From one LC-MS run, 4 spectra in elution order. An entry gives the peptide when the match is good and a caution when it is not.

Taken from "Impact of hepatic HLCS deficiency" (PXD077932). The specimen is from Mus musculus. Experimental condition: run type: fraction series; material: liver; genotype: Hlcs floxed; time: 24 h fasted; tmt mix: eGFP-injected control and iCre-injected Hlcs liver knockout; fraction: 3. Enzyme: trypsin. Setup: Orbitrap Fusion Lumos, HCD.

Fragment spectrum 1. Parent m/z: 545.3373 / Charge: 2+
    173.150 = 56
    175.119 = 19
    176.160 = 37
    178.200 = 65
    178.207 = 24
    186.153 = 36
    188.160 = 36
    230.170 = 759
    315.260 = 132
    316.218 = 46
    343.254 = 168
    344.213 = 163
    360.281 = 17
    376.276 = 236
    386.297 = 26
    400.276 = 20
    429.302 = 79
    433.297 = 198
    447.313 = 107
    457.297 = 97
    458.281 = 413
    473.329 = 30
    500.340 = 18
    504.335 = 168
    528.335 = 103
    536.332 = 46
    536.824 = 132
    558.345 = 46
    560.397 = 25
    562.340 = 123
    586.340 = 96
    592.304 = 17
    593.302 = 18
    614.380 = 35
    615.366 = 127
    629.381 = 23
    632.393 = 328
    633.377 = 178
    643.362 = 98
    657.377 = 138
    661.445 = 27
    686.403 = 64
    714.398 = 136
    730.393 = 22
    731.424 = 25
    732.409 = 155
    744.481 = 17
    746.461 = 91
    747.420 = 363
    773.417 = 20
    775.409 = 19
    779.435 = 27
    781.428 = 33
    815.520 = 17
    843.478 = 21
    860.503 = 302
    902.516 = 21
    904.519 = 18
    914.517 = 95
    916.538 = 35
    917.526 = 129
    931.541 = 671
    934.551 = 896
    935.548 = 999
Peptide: [TMT6plex]-VAGAEGK[TMT6plex]
Conf.: uncertain
Other possibilities: none in contention
What each peak is:
376.276,y1+
433.297,y2+
562.340,y3+
633.377,y4+
400.276,b2+
457.297,b3+
528.335,b4+
657.377,b5+
714.398,b6+
615.366,y4-H2O+
429.302,a3+
500.340,a4+
629.381,a5+
686.403,a6+
536.332,precursor-H2O++
536.824,precursor-NH3++
230.170,intact tag

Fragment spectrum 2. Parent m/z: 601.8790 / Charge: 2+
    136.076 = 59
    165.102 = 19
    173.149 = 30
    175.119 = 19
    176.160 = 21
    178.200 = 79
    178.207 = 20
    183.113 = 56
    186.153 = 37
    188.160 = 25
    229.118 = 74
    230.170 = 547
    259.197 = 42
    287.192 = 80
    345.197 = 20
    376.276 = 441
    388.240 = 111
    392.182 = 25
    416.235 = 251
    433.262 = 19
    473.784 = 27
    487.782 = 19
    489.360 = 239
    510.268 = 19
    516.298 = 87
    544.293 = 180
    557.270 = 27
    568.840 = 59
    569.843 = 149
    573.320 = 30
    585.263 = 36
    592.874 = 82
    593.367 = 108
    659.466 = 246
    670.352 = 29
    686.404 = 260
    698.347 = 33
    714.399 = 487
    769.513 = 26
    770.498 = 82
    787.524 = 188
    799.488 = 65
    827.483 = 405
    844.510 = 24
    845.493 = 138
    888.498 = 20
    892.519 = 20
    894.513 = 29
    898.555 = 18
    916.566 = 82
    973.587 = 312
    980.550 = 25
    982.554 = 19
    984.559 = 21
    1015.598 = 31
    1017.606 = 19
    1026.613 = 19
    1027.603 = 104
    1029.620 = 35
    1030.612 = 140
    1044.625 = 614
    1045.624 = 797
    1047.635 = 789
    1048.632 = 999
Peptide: [TMT6plex]-GEQGLLK[TMT6plex]
Conf.: favoured
Other possibilities: none in contention
What each peak is:
376.276,y1+
489.360,y2+
659.466,y4+
787.524,y5+
916.566,y6+
287.192,b1+
416.235,b2+
544.293,b3+
714.399,b5+
827.483,b6+
770.498,y5-NH3+
898.555,y6-H2O+
259.197,a1+
388.240,a2+
516.298,a3+
686.404,a5+
799.488,a6+
592.874,precursor-H2O++
593.367,precursor-NH3++
230.170,intact tag

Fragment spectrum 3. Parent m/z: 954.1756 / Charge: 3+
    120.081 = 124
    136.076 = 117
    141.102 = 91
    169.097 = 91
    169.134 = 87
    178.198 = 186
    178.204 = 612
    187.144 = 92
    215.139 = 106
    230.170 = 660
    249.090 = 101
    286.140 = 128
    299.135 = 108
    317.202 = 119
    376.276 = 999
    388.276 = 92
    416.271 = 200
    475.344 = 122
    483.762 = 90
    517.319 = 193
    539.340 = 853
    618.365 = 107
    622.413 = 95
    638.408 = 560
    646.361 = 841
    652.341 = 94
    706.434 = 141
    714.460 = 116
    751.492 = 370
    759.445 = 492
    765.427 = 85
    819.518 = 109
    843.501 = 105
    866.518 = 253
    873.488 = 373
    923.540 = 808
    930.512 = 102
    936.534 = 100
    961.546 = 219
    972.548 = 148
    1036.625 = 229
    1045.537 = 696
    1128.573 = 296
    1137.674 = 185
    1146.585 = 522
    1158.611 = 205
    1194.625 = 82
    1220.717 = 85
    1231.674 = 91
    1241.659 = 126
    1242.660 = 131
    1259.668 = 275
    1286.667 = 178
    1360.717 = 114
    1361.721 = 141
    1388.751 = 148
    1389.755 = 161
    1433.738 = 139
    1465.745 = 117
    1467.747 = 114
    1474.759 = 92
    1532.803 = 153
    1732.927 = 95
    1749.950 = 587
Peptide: no confident match
Several fragments fit a peptide of similar m/z: [TMT6plex]-SVTELNGDTITNTM[Oxidation]TLGDIVYK[TMT6plex] (3+), giving y1+ 376.276, b2+ 416.271, b3+ 517.319, y2+ 539.340, y3+ 638.408, b4+ 646.361, y4+ 751.492, b5+ 759.445, y5+ 866.518, b6+ 873.488, y6+ 923.540, b7+ 930.512, y7+ 1036.625, b8+ 1045.537, y8+ 1137.674, b9+ 1146.585, b10+ 1259.668, b11+ 1360.717, b12+ 1474.759

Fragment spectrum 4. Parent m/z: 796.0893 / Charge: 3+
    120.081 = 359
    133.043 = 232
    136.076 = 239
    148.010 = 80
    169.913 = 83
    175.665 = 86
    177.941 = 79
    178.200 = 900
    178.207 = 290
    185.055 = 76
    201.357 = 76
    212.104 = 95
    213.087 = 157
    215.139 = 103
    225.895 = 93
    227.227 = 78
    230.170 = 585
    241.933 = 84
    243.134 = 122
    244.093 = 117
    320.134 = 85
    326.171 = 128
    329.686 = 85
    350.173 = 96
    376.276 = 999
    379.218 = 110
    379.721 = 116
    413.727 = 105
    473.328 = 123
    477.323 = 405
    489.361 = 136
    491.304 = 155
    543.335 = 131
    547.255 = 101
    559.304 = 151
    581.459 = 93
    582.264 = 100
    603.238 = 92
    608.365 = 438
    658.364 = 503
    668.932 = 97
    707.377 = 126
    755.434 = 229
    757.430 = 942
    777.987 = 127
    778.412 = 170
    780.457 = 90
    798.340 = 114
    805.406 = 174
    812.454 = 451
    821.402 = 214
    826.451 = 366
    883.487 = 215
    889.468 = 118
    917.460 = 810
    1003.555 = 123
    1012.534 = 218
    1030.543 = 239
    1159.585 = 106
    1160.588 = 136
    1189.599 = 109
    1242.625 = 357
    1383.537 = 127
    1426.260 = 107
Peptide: unassigned